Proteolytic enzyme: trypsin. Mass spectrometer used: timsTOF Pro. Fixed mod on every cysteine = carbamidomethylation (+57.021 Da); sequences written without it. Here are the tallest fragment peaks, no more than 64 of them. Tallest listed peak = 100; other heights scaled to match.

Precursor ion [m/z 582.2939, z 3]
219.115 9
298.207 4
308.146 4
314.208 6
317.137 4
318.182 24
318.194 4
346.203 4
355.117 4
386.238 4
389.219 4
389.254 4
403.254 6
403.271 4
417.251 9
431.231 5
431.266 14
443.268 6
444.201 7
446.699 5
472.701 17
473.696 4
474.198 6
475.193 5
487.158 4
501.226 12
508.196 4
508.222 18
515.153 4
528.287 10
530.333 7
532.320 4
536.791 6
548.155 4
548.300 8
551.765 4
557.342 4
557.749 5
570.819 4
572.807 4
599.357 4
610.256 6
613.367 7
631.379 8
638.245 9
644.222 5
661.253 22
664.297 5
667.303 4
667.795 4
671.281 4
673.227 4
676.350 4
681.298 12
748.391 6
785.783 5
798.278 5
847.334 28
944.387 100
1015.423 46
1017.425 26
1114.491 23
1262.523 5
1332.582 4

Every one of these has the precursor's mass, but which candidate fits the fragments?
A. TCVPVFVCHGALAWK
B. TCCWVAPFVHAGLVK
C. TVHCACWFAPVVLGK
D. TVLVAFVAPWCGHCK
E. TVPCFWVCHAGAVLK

Option D, TVLVAFVAPWCGHCK. Matched b and y ions stand at 0 for A, 0 for B, 0 for C, 13 for D and 0 for E.

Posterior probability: 99%
Explained peaks: 219.115 AF internal; 314.208 b3; 318.182 VAF internal; 355.117 CGH internal; 389.219 AFVA internal; 417.251 VAFV internal; 431.266 LVAF internal; 444.201 y3; 472.701 y7++; 501.226 y4; 508.222 y8++; 557.749 y9++; 613.367 b6-H2O; 631.379 b6; 644.222 y5-NH3; 661.253 y5; 798.278 PWCGHC internal; 847.334 y6; 944.387 y7; 1015.423 y8; 1114.491 y9; 1332.582 y11